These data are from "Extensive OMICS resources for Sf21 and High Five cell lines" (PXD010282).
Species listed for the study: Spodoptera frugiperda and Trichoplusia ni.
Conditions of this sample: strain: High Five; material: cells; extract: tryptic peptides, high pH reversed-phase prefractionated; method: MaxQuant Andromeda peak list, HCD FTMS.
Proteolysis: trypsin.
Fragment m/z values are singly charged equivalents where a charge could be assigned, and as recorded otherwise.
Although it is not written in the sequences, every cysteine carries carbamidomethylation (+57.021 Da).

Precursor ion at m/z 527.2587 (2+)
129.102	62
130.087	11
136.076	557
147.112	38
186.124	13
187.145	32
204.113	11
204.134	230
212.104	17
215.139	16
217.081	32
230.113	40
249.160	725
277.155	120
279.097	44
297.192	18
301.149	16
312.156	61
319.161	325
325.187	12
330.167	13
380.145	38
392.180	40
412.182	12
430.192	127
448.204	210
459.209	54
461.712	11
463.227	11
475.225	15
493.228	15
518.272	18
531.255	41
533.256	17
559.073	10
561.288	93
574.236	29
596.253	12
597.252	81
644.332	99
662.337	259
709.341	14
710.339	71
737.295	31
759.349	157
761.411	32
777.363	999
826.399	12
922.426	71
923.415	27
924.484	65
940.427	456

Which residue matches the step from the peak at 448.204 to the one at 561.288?
Observed 113.084, residue mass 113.084, matched to leucine or isoleucine (L/I).

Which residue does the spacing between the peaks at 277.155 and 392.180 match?
Gap: 115.025 | Match: aspartate (D) | Residue mass: 115.027

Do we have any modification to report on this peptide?
Yes. Mods: deamidation on N7.

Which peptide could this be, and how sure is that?
LYDTIEN[Deamidated]GK [99%]

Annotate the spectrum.
147.112,y1
204.134,y2
319.161,y3
448.204,y4
561.288,y5
662.337,y6
777.363,y7
940.427,y8
277.155,b2
392.180,b3
493.228,b4
129.102,y1-H2O
130.087,y1-NH3
186.124,y2-H2O
301.149,y3-H2O
430.192,y4-H2O
644.332,y6-H2O
759.349,y7-H2O
461.712,y8-H2O²⁺
249.160,a2
187.145,int. TI-CO
215.139,int. TI
217.081,int. DT
279.097,int. YD
312.156,int. DTI-H2O
330.167,int. DTI
380.145,int. YDT
459.209,int. DTIE
136.076,imm. Y

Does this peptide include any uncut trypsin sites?
No site was missed.

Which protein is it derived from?
28S ribosomal protein S30, mitochondrial (LOC113503435, A0A7E5WKH0, Trichoplusia ni), residues 405 to 413.

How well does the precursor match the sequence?
m/z (calc) = 527.2586; error = +0.2 ppm.